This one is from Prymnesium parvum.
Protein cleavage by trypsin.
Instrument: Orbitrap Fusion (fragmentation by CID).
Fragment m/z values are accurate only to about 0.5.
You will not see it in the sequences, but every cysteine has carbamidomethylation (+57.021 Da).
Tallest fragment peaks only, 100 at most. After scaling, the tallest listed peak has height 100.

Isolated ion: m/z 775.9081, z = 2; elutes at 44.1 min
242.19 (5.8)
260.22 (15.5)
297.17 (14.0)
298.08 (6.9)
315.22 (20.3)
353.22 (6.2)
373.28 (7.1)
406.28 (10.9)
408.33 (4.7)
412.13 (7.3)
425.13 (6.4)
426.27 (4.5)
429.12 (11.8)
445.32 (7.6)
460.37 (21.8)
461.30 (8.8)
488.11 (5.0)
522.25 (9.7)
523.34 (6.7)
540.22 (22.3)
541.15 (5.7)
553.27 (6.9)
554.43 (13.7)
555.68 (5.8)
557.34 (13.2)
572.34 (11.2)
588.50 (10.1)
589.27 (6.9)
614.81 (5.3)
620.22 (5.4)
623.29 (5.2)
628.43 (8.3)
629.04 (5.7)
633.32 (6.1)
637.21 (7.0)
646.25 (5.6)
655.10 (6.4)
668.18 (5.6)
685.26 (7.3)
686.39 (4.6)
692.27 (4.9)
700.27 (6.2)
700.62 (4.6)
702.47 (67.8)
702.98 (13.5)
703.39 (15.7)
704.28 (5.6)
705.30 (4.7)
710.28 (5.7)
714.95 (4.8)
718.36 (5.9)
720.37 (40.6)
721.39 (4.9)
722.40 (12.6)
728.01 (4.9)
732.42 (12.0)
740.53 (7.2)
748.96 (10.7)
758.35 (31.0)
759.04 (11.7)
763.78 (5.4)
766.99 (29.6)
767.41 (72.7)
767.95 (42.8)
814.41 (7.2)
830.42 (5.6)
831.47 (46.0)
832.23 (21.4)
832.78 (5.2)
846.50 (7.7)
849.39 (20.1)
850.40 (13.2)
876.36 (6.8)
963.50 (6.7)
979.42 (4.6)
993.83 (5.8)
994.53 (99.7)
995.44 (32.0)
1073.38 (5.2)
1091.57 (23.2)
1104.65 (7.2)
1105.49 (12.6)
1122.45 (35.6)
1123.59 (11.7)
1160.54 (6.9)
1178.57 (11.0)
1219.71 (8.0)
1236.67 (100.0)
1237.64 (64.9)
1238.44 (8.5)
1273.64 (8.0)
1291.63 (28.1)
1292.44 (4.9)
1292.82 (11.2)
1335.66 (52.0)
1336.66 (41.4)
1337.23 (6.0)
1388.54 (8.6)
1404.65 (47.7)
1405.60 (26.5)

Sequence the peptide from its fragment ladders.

The uncharged mass of the precursor at m/z 775.9081 (2+) is 1549.802 Da.

In the y series, reading runs from the C-terminus and begins at water plus a proton (19.018):
y2 260.22: +241.20 = a gap that may be K/Q + L/I (this step gives no order)
y3 373.28: +113.06 = L/I
y4 460.37: +87.09 = S
y5 588.50: +128.13 = K/Q
y6 702.47: +113.97 = N
y7 831.47: +129.00 = E
y8 994.53: +163.06 = Y
y9 1122.45: +127.92 = K/Q
y10 1236.67: +114.22 = N
y11 1335.66: +98.99 = V
Gap between the last y ion and the whole peptide (MH+): 215.15 = a gap that may be K/Q + S, or N + T (this step gives no order)

b series, N-terminal residue first, counted from a proton (1.007):
b(n) 315.22: +314.21 = a gap that may be K/Q + W (this step gives no order)
b(n) 429.12: +113.90 = N
b(n) 557.34: +128.22 = K/Q
b(n) 720.37: +163.03 = Y
b(n) 849.39: +129.02 = E
b(n) 963.50: +114.11 = N
b(n) 1091.57: +128.07 = K/Q
b(n) 1178.57: +87.00 = S
b(n) 1291.63: +113.06 = L/I
b(n) 1404.65: +113.02 = L/I
From the end of the b ladder to the whole peptide (MH+, less water): 128.15 = K/Q

So far the sequence reads [gap 215.15]VN(K/Q)YEN(K/Q)SLL(K/Q), with masses in place of the unread parts. Each L may be isoleucine.

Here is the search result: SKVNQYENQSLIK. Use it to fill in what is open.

215.15: SK, 215.127 by calculation
Peptide mass: 1549.810 Da (calculated).

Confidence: 99%
Fragment assignments:
1236.67	y10
994.53	y8
767.41	precursor-H2O^2
702.47	y6
1237.64	y10 isotope
1335.66	y11
1404.65	b12
831.47	y7
1336.66	y11 isotope
720.37	b6
1122.45	y9
995.44	y8 isotope
1291.63	b11
1405.60	b12 isotope
1091.57	b9
540.22	b5-NH3
460.37	y4
315.22	b3
849.39	b7
260.22	y2
297.17	b3-H2O
702.98	b12^2
850.40	b7 isotope
557.34	b5
1105.49	y9-NH3
732.42	y12^2
429.12	b4
1123.59	y9 isotope
1178.57	b10
588.50	y5
461.30	y4 isotope
1273.64	b11-H2O
1104.65	y9-H2O
814.41	y7-NH3
373.28	y3
1160.54	b10-H2O
963.50	b8
242.19	y2-H2O
541.15	b5-NH3 isotope
1292.44	b11 isotope
721.39	b6 isotope